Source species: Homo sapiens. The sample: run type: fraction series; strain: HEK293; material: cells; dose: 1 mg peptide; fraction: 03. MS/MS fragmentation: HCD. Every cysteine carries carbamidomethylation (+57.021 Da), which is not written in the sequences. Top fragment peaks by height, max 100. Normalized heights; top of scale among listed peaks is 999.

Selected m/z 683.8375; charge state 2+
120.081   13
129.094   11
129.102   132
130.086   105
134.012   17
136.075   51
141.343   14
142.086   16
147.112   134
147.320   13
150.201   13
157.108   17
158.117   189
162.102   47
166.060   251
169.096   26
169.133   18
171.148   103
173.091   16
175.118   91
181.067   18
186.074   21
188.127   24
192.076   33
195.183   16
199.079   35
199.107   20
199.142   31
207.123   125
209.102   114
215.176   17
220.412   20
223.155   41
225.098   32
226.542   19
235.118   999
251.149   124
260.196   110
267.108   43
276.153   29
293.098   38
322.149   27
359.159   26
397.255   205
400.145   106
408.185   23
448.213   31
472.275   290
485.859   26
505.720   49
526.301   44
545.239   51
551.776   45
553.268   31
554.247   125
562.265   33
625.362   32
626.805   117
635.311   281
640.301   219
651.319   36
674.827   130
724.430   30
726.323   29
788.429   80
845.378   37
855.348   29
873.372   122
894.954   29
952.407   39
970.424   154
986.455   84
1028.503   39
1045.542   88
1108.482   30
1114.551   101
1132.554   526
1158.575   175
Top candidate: PHSQEYVEHLK
Conf.: high, 99%
Explained intensity: 59%; Residues whose order the peaks leave open: Q4-E5
What each peak is: 129.102 = y(1)-H2O, 130.086 = y(1)-NH3, 136.075 = imm(Y), 147.112 = y(1), 207.123 = a(2), 223.155 = int(HL-CO), 225.098 = int(HS), 235.118 = b(2), 251.149 = int(HL), 260.196 = y(2), 267.108 = int(EH), 322.149 = b(3), 397.255 = y(3), 526.301 = y(4), 545.239 = b(9)-H2O^2, 554.247 = b(9)^2, 625.362 = y(5), 626.805 = y(10)-NH3^2, 635.311 = y(10)^2, 674.827 = precursor-H2O^2, 788.429 = y(6), 952.407 = b(8)-H2O, 970.424 = b(8), 1028.503 = y(8)-NH3, 1045.542 = y(8), 1114.551 = y(9)-H2O, 1132.554 = y(9)